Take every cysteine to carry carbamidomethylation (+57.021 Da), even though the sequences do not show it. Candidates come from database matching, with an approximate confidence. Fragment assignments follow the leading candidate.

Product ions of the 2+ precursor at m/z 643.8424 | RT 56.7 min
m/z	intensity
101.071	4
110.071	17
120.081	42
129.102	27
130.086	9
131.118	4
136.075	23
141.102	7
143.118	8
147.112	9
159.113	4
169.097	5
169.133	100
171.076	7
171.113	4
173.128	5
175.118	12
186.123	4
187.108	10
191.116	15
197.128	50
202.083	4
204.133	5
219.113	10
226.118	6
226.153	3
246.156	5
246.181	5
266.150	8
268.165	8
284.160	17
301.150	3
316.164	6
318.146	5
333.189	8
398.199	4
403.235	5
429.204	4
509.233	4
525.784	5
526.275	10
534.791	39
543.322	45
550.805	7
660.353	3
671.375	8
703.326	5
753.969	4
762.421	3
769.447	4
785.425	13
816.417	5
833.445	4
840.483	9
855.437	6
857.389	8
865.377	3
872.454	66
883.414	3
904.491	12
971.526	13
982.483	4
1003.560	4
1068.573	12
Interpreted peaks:
int(PV-CO) 169.13
y8 872.45
int(PV) 197.13
y5 543.32
imm(F) 120.08
y10++ 534.79
int(PVS) 284.16
a2 191.12
y9 971.53
y7 785.43
y10 1068.57
y1 175.12
y10-NH3++ 526.28
b2 219.11
int(VS) 187.11
int(PVS-H2O) 266.15
int(APV) 268.17
y3 333.19
y6 671.38
int(AP-CO) 141.10
int(QP) 226.12
b3 316.16
y8-NH3 855.44
int(AP) 169.10
y2 246.16
y10-H2O++ 525.78
imm(Q) 101.07
int(SN) 202.08
int(VS-CO) 159.11
int(VSNQ) 429.20
int(PVSN) 398.20
int(VSN) 301.15
Top candidate: FAPVSNQPISAR (99%)
PTMs: none | Calculated monoisotopic mass: 1285.6779 Da | Precursor mass error: -5.9 ppm | Intensity explained: 71% | Source protein: Uncharacterized protein (DASC09_019360, A0AAV5QIV5) | Location: 439-450 | Observed mass: 1285.670 Da | Residues the ladder does not order: F1-A2, P8-I9

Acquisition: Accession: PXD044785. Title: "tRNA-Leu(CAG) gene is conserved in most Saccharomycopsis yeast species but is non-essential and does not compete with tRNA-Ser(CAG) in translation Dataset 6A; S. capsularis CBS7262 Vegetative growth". Biological source: Saccharomycopsis capsularis. The sample: strain: CBS7262; material: cells; time: vegetative growth, 3 days; medium: YPD agar. The digestion used trypsin. Spectra were recorded on Q Exactive using HCD fragmentation.